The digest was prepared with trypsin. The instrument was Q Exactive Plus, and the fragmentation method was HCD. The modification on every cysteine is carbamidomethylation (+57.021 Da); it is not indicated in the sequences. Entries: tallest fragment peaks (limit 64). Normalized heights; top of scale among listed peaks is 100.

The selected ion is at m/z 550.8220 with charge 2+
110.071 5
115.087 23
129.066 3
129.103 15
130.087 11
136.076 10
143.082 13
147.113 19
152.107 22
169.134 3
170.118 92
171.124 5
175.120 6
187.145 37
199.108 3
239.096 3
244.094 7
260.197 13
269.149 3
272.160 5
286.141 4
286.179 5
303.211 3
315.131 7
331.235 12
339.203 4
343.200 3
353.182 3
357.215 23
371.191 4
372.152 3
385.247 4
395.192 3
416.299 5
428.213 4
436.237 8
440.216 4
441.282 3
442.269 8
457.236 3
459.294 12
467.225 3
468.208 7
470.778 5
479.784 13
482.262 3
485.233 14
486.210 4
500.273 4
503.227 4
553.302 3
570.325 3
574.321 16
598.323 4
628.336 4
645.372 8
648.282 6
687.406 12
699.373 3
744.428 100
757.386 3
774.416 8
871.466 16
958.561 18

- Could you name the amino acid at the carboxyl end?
  K, that is, lysine.

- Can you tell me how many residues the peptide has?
  10 residues in total.

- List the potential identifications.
  AAK[hydroxyisobutyryl]GLDQALK
Confidence in the match: strong

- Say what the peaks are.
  {"115.087": "a2", "129.103": "y1-H2O", "130.087": "y1-NH3", "143.082": "b2", "147.113": "y1", "244.094": "internal-DQ", "260.197": "y2", "272.160": "internal-K[hydroxyisobutyryl]G", "286.141": "internal-GLD", "286.179": "internal-AK[hydroxyisobutyryl]", "315.131": "internal-DQA", "331.235": "y3", "339.203": "b3-H2O", "343.200": "internal-AK[hydroxyisobutyryl]G", "357.215": "b3", "385.247": "internal-K[hydroxyisobutyryl]GL", "428.213": "internal-LDQA", "441.282": "y4-H2O", "442.269": "y4-NH3", "459.294": "y4", "470.778": "y8-H2O^2+", "479.784": "y8^2+", "500.273": "internal-K[hydroxyisobutyryl]GLD", "574.321": "y5", "687.406": "y6", "744.428": "y7", "958.561": "y8"}

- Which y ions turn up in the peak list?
  y1, y2, y3, y4, y5, y6, y7 and y8.

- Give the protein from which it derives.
  Zinc finger C2HC domain-containing protein 1A (Zc2hc1a, Q8BJH1), residues 93 to 102.

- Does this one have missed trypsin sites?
  The peptide contains none.

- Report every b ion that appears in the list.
  b2 and b3.